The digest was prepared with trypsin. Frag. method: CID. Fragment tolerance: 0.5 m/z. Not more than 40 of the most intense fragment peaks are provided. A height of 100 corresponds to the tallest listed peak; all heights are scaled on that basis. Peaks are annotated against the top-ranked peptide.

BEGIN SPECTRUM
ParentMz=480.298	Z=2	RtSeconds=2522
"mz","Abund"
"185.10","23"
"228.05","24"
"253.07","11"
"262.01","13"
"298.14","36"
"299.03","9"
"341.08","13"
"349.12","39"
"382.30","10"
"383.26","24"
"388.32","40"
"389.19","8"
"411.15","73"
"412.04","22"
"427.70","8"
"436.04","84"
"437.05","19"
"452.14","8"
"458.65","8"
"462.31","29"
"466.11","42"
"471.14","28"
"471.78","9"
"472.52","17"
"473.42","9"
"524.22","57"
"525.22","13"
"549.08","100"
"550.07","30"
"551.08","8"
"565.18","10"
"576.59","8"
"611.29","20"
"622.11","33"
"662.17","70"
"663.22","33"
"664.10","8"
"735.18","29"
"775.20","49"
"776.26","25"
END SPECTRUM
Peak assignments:
| m/z | ion |
|---|---|
| 185.10 | b2 |
| 262.01 | y2 |
| 298.14 | b3 |
| 349.12 | y3 |
| 388.32 | y7++ |
| 411.15 | b4 |
| 412.04 | b4 M+1 |
| 436.04 | y4 |
| 437.05 | y4 M+1 |
| 471.14 | precursor-H2O++ |
| 524.22 | b5 |
| 525.22 | b5 M+1 |
| 549.08 | y5 |
| 550.07 | y5 M+1 |
| 611.29 | b6 |
| 662.17 | y6 |
| 663.22 | y6 M+1 |
| 775.20 | y7 |
| 776.26 | y7 M+1 |
Peptide call: LAIIISSSR
Match probability: 0.99
Bonds covered: 6 of 8
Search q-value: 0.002
Observed mass: 958.581 Da
Order taken from the database: L1-A2, S8-R9